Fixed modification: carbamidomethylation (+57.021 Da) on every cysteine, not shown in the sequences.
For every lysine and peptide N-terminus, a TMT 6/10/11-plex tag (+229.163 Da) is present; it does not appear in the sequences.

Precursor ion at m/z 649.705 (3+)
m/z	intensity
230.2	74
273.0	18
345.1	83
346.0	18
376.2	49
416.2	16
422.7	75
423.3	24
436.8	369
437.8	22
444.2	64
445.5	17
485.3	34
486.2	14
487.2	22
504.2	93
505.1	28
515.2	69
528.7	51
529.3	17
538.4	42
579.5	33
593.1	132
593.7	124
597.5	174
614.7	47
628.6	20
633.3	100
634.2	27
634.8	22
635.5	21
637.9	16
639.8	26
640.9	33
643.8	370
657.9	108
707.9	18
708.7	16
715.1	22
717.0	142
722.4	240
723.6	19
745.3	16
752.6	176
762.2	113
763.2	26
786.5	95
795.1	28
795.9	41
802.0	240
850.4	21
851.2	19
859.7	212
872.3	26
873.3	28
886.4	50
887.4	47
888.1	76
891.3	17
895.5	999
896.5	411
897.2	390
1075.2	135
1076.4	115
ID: DVAKPSEEEQK
ID confidence: 99%
Mods: only the fixed ones | Elemental formula: C76[13C]12H146N17[15N]3O28 | Calculated mass: 1946.0929 Da | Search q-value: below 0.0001 | Taxon: Mus musculus | Order not shown by the fragments: none
Fragment matches: 345.1 -> b1, 376.2 -> y1, 436.8 -> b4^2, 444.2 -> b2, 485.3 -> b5^2, 504.2 -> y2, 505.1 -> y2 isotope, 515.2 -> b3, 528.7 -> b6^2, 538.4 -> y7^2, 593.1 -> b7^2, 633.3 -> y3, 634.2 -> y3 isotope, 643.8 -> parent-H2O^3, 657.9 -> b8^2, 717.0 -> y8^2, 722.4 -> b9^2, 752.6 -> y9^2, 762.2 -> y4, 763.2 -> y4 isotope, 786.5 -> b10^2, 802.0 -> y10^2, 872.3 -> b4

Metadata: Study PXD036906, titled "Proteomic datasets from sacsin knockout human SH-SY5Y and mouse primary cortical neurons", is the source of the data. Organism: Mus musculus. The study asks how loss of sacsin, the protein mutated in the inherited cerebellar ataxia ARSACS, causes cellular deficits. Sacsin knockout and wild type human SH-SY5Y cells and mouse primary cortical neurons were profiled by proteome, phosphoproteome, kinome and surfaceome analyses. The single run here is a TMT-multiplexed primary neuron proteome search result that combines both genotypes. For digestion, trypsin was used. Precursor fragmentation: CID. Fragment m/z values are accurate only to about 0.5.